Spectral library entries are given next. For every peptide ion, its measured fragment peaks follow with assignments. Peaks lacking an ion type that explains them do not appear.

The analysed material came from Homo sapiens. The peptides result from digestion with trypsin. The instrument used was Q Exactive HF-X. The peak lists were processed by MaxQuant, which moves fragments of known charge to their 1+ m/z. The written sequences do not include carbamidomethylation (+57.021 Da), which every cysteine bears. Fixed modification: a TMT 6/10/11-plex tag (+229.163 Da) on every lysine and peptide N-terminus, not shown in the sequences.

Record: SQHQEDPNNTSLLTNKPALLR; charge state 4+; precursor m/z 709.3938
101.07 12 immonium Q
110.07 27 immonium H
175.12 32 y1
230.17 90 cleaved tag
445.26 35 b2
554.32 32 a3
569.38 17 y5
582.32 59 b3
839.42 22 b5
937.42 19 b6-NH3
954.45 100 b6
1141.73 31 y8
1254.81 35 y9
1367.90 16 y10
1454.93 45 y11
1555.97 17 y12
1670.01 20 y13
1784.06 16 y14
1864.08 15 y15-NH3
1881.11 43 y15
Confidence: 0.99

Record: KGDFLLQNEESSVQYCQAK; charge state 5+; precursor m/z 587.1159
101.07 17 immonium Q
102.05 12 immonium E
120.08 6 immonium F
133.04 11 immonium C(cam)
136.08 24 immonium Y
226.08 8 int. NE-H2O
228.13 5 int. VQ
230.17 22 cleaved tag
244.09 5 int. NE
376.28 69 y1
447.31 39 y2
557.36 5 y3-H2O
558.35 12 y3-NH3
575.37 32 y3
718.38 8 y4-NH3
735.40 21 y4
759.48 44 b3
878.55 4 a4
898.47 15 y5
906.55 39 b4
991.63 30 a5
1019.63 100 b5
1026.53 4 y6
1104.72 13 a6
1132.71 72 b6
1232.78 8 a7
1260.77 56 b7
1357.79 4 b8-NH3
1374.81 23 b8
1486.83 6 b9-NH3
1503.86 19 b9
1632.90 7 b10
1702.92 4 b11-NH3
1788.95 10 b12-H2O
Confidence: 0.99